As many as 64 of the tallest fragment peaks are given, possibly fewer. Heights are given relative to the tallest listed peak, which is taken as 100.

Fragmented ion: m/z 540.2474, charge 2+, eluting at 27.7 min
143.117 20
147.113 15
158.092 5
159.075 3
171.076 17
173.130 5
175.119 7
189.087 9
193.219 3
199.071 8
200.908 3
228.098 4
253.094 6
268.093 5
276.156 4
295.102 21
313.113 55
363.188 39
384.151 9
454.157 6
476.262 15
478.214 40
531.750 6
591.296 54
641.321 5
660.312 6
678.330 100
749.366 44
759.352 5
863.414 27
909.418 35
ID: ESNASLDSEK
Chance of being right: 99%
Other candidates: nothing close
Molecular formula: C42H70N12O21
Mass error: +2.2 ppm
Share of listed intensity explained: 71%
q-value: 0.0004
Peak identities:
143.117 20 unknown
147.113 15 y(1)+
158.092 5 unknown
159.075 3 internal AS
171.076 17 unknown
173.130 5 unknown
175.119 7 unknown
189.087 9 a(2)+
193.219 3 unknown
199.071 8 b(2)-H2O+
200.908 3 unknown
228.098 4 unknown
253.094 6 unknown
268.093 5 unknown
276.156 4 y(2)+
295.102 21 unknown
313.113 55 b(3)-H2O+
363.188 39 y(3)+
384.151 9 b(4)-H2O+
454.157 6 unknown
476.262 15 unknown
478.214 40 y(4)+
531.750 6 unknown
591.296 54 y(5)+
641.321 5 unknown
660.312 6 y(6)-H2O+
678.330 100 y(6)+
749.366 44 y(7)+
759.352 5 unknown
863.414 27 y(8)+
909.418 35 unknown

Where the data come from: Sample from Arabidopsis thaliana. Digestion of the proteins employed trypsin.